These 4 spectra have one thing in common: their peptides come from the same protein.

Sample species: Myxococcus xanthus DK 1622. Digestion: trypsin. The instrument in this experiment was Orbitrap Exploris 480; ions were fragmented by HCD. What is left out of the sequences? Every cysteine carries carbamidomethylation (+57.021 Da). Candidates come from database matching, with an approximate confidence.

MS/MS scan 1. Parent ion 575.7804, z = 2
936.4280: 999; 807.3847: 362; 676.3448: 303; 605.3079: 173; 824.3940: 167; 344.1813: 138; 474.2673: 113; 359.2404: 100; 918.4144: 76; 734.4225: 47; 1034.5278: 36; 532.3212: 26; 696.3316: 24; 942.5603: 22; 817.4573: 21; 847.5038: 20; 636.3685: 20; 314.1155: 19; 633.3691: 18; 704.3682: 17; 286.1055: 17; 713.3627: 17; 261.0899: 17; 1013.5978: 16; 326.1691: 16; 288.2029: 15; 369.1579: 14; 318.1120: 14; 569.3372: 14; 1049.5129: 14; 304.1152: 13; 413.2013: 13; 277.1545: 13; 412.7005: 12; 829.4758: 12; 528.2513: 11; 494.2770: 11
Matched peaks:
288.20 y2 +LR
359.24 y3 +A
474.27 y4 +D
605.31 y5 +M
676.34 y6 +A
807.38 y7 +M
936.43 y8 +E
1049.51 y9 +I
344.18 b3 +TIE
918.41 y8-H2O
326.17 b3-H2O
528.25 b5-H2O
261.09 internal EM
318.11 internal AMD
Putative peptide: TIEMAMDALR
Est. probability: 0.90
Alternative assignments: none

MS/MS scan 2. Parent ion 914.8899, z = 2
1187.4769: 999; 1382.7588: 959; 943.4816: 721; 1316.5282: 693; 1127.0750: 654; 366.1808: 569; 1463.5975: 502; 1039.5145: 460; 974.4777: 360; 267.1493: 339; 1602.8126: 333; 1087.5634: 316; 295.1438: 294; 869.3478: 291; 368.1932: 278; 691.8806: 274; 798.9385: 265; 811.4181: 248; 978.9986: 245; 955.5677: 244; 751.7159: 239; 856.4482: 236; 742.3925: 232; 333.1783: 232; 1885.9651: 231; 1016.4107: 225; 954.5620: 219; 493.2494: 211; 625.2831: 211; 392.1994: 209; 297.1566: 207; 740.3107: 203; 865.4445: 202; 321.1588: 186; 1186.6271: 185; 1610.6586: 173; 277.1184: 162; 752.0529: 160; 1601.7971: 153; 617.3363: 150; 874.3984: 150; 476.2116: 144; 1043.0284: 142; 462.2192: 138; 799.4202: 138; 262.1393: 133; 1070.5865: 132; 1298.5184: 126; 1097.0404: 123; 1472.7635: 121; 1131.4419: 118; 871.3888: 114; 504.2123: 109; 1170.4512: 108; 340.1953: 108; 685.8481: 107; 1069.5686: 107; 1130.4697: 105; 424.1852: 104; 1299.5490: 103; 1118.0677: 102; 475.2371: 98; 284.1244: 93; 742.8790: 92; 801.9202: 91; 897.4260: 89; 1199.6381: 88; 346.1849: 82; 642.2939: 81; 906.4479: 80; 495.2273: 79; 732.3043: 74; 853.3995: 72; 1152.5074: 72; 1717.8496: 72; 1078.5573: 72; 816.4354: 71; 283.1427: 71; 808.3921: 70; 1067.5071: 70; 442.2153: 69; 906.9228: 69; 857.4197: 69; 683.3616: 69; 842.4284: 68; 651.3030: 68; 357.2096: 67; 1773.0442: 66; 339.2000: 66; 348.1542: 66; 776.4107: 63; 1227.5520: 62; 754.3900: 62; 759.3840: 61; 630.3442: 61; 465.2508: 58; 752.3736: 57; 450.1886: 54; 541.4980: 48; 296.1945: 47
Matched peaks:
262.14 y2 +DK
333.18 y3 +A
462.22 y4 +E
625.28 y5 +Y
740.31 y6 +D
869.35 y7 +E
1016.41 y8 +F
1130.47 y9 +N
1187.48 y10 +G
1316.53 y11 +E
1463.60 y12 +F
732.30 y12++
1610.66 y13 +F
366.18 b3 +AFF
642.29 b5 +FE
1170.45 y10-NH3
1298.52 y11-H2O
424.19 internal FFE
442.22 internal FFF
Putative peptide: AFFFEGNFEDYEADK
Est. probability: 0.99
Alternative assignments: none

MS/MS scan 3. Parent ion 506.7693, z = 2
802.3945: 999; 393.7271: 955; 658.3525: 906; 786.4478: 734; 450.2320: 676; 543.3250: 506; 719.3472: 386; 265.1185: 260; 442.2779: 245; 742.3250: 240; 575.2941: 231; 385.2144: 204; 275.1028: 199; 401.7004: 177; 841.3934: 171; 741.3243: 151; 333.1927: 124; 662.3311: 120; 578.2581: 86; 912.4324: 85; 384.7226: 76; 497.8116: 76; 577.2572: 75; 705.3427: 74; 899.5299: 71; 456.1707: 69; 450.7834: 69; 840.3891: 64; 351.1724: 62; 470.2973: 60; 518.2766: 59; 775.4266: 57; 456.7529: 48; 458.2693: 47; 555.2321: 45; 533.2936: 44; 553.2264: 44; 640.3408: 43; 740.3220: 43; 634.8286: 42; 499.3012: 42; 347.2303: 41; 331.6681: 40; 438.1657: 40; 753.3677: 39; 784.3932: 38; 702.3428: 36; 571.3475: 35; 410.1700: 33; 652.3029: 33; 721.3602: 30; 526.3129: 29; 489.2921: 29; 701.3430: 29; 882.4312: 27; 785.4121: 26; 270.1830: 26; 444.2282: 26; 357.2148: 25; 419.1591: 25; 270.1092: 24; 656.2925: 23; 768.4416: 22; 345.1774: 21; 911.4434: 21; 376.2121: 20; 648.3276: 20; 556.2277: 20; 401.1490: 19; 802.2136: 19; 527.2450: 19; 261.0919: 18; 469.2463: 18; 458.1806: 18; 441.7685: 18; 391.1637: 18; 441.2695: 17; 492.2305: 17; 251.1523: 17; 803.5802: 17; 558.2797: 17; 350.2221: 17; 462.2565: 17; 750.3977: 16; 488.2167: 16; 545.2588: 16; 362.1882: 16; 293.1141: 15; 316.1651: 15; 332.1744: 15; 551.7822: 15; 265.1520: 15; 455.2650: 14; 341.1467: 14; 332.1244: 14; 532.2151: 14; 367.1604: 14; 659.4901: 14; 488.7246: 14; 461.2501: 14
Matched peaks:
347.23 y3 +VTK
462.26 y4 +D
533.29 y5 +A
648.33 y6 +D
705.34 y7 +G
802.39 y8 +P
401.70 y8++
450.23 y9++ +P
784.39 y8-H2O
882.43 y9-NH3
270.11 internal PGD
341.15 internal PGDA
367.16 internal PPGD
456.17 internal PGDAD
553.23 internal PPGDAD
Putative peptide: LPPGDADVTK
Est. probability: 0.99
Alternative assignments: none
Another precursor seems to contribute: LLKDTPAVR [z=2] - y4 442.28, b4 470.30, y5 543.33, b5 571.35, y6 658.35, y7 786.45, y8 899.53

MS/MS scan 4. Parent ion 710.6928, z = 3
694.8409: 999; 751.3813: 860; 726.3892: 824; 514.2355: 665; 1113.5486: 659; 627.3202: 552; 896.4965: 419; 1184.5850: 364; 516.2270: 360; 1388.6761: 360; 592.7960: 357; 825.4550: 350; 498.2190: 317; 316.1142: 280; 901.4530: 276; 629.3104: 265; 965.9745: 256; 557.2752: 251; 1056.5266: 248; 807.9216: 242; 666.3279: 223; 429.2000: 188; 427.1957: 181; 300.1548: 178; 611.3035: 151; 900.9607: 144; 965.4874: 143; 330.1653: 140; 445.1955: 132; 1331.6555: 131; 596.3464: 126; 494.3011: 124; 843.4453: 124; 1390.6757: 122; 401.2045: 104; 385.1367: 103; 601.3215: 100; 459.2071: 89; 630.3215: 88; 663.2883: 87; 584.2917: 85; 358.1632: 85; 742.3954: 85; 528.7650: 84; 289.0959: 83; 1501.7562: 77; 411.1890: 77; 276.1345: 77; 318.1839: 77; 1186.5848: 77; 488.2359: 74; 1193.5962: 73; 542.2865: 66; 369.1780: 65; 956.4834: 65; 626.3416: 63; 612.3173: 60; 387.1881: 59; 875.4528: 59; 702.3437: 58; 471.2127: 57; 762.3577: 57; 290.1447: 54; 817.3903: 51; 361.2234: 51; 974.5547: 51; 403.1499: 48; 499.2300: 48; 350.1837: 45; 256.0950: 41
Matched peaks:
290.14 y2 +DR
514.24 y4 +SH
627.32 y5 +I
726.39 y6 +V
825.46 y7 +V
896.50 y8 +A
1056.53 y9 +C
528.77 y9++
1113.55 y10 +G
557.28 y10++
1184.59 y11 +A
592.80 y11++
1331.66 y12 +F
666.33 y12++
1388.68 y13 +G
694.84 y13++
1501.76 y14 +L
751.38 y14++
807.92 y15++ +L
843.45 y16++ +A
900.96 y17++ +D
965.49 y18++ +E
330.17 b3 +SLE
445.20 b4 +D
516.23 b5 +A
629.31 b6 +L
742.40 b7 +L
956.48 y18-H2O++
498.22 b5-H2O
611.30 b6-H2O
488.24 a5
601.32 a6
276.13 internal GFA
289.10 internal AGC
300.15 internal DAL
316.11 internal EDA
358.16 internal LED
429.20 internal LEDA
Putative peptide: SLEDALLGFAGCAVVISHDR
Est. probability: 0.99
Alternative assignments: none

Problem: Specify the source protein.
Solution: Energy-dependent translational throttle protein EttA (mac1, Q1DEU5).

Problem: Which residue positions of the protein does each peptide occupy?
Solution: TIEMAMDALR (145-154), LPPGDADVTK (155-164), SLEDALLGFAGCAVVISHDR (485-504), AFFFEGNFEDYEADK (523-537).

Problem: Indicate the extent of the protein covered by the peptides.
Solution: Covered: 55 of 559 residues = 10%.